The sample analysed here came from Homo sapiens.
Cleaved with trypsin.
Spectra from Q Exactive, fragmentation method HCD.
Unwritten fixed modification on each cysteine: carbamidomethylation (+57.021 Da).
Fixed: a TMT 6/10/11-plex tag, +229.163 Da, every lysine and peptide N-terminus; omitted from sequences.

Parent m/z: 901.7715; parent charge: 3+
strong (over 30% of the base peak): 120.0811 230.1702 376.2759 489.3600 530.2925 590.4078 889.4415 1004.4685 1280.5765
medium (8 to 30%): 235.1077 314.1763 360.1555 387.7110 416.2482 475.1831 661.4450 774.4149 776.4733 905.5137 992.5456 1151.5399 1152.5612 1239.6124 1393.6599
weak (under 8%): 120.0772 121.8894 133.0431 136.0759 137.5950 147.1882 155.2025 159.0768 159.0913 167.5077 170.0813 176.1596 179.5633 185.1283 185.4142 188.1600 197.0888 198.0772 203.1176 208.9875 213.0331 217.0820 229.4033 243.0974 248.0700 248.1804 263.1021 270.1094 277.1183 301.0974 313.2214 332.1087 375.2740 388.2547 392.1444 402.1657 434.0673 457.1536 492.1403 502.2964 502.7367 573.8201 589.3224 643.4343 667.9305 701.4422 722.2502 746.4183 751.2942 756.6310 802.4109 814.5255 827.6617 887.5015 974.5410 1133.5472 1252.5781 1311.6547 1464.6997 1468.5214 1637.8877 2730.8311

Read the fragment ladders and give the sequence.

The precursor ion at m/z 901.7715 carries charge 3+, so its neutral mass is 2702.293 Da.

Starting from water plus a proton (19.018), the y series reads from the C-terminus:
y1 376.2759: +357.2581 = K(+229.16)
y2 489.3600: +113.0841 = L/I
y3 590.4078: +101.0478 = T
y4 661.4450: +71.0372 = A
y5 776.4733: +115.0283 = D
y6 905.5137: +129.0404 = E
y7 992.5456: +87.0319 = S
y9 1239.6124: +247.0668 = a gap (could be C(+57.02) + S, in either order)
From the final y ion to the whole peptide (MH+): 1463.69 = an unresolved gap

b series, read from the N-terminus, starting from a proton (1.007):
b1 416.2482: +415.2409 = W with the terminal +229.16
b2 530.2925: +114.0443 = N
b4 774.4149: +244.1224 = a gap (could be F + P, or L/I + M, in either order)
b5 889.4415: +115.0266 = D
b6 1004.4685: +115.0270 = D
b7 1151.5399: +147.0714 = F
b8 1280.5765: +129.0366 = E
b9 1393.6599: +113.0834 = L/I
b10 1464.6997: +71.0398 = A

Putting the steps together: WN<gap 244.1224>DDFELA<gap 247.0668>SEDATLK. This is not a full sequence. Read L as L or I.

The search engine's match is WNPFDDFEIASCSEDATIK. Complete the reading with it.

244.1224: PF, 244.121 by calculation
247.0668: SC(cam), 247.063 by calculation
The whole peptide comes to 2702.294 Da, against 2702.293 measured.

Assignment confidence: 99%
Assigned peaks: 120.08: imm(F) | 133.04: imm(C(cam)) | 159.08: internal AS | 159.09: imm(W) | 185.13: internal IA | 217.08: internal SE | 230.17: intact tag | 235.11: internal FD-CO | 248.07: internal SC | 263.10: internal FD | 277.12: internal FE | 332.11: internal SED | 360.16: internal PFD | 376.28: y1 | 388.25: a1 | 392.14: internal DFE | 416.25: b1 | 475.18: internal PFDD | 489.36: y2 | 492.14: internal CSED | 502.30: a2 | 530.29: b2 | 590.41: y3 | 643.43: y4-H2O | 661.45: y4 | 746.42: a4 | 751.29: internal PFDDFE | 774.41: b4 | 776.47: y5 | 887.50: y6-H2O | 889.44: b5 | 905.51: y6 | 974.54: y7-H2O | 992.55: y7 | 1004.47: b6 | 1151.54: b7 | 1239.61: y9 | 1252.58: a8 | 1280.58: b8 | 1393.66: b9 | 1464.70: b10